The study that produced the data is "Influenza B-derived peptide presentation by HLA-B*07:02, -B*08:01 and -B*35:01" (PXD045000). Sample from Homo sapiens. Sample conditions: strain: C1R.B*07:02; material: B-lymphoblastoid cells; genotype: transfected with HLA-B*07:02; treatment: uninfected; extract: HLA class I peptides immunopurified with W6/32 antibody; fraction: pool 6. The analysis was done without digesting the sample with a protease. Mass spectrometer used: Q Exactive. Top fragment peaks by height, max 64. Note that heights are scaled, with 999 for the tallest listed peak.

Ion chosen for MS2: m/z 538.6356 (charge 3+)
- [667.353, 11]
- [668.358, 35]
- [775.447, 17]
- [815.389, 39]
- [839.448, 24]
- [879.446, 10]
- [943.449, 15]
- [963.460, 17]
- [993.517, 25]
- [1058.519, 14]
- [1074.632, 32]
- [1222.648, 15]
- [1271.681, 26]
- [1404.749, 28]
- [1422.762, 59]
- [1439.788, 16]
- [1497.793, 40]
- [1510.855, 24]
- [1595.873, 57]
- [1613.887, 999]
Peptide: VSRPGRGEPRFISVG
ID confidence: toss-up, 60%
Measured neutral mass: 1612.885 Da
Fragment annotation: 1613.887 precursor, 1422.762 b13-NH3, 1497.793 y14-NH3, 668.358 b12-NH3 2+, 1271.681 y12, 839.448 b8, 775.447 y7, 1439.788 b13, 1222.648 b11-NH3